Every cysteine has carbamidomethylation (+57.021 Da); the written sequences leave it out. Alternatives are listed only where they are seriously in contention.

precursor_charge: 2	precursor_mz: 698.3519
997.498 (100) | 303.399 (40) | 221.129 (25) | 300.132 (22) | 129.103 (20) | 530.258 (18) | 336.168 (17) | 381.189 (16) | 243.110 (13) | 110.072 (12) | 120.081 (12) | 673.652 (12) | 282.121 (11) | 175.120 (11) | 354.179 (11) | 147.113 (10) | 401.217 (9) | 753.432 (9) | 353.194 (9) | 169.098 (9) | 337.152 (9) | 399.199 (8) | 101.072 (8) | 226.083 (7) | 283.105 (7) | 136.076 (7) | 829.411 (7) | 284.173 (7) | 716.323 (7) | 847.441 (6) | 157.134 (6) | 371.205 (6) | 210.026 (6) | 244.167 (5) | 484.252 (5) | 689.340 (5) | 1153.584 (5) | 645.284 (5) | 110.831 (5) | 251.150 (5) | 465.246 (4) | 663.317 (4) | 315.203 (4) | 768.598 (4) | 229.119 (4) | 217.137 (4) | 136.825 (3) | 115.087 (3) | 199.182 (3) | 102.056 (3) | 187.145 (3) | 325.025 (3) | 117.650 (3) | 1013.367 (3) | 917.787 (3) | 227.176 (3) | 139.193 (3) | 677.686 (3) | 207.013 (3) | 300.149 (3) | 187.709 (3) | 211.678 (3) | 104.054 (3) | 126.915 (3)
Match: QNGVPALADEPER
Assignment confidence: 0.99
Modifications: none
Molecular formula: C58H94N18O22
Precursor mass error: +7.3 ppm
Share of listed intensity explained: 47%
Observed mass: 1394.689 Da
Cleavage: one end was not made by the enzyme
Labelled peaks: a1 = 101.072, imm. E = 102.056, int. PA = 169.098, y1 = 175.120, b2-NH3 = 226.083, b2 = 243.110, b3-H2O = 282.121, b3-NH3 = 283.105, b3 = 300.132, a4 = 371.205, b4-H2O = 381.189, b4 = 399.199, y3 = 401.217, y4 = 530.258, y5 = 645.284, precursor-H2O++ = 689.340, y6 = 716.323, y7 = 829.411, y9 = 997.498, y11 = 1153.584

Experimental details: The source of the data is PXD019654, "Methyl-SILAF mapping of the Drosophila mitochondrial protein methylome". The sample was obtained from Drosophila melanogaster. The study maps mitochondrial protein methylation in Drosophila larvae using stable isotope labelling of amino acids in flies (methyl-SILAF) on holidic food. These runs appear to test whether folate species contribute methyl groups to proteins: larvae were fed heavy-labelled serine and total lysates were compared with a background run. Proteins were cut into peptides with trypsin. Tandem mass spectra were obtained by HCD.